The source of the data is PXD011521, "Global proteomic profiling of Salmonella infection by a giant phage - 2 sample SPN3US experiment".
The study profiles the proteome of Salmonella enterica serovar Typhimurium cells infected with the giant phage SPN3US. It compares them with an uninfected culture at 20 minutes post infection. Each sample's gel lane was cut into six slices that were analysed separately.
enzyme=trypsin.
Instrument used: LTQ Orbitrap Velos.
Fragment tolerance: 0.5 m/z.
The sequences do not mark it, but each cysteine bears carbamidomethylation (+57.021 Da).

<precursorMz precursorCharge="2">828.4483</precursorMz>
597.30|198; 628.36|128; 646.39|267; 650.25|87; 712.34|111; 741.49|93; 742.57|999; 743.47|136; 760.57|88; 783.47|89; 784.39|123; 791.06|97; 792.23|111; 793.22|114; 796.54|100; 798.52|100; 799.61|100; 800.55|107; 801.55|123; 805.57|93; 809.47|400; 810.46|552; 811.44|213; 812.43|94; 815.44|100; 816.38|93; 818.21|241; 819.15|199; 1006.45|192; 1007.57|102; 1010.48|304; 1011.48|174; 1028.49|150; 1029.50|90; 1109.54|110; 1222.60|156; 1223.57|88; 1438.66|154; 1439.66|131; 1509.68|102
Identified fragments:
646.39 y6
1028.49 y10
742.57 y14²⁺
628.36 b6
1010.48 b10
1109.54 b11 +V
1222.60 b12 +L
1438.66 b14 +SE
1509.68 b15 +A
791.06 y15-H2O²⁺
810.46 a8
1029.50 y10 iso1
1223.57 b12 iso1
1439.66 b14 iso1
Hits:
1. GDLVSRPIGDVLSEAK, 0.99
Elemental formula: C71H122N20O25; Precursor error: -4.2 ppm; Precursor neutral mass: 1654.882 Da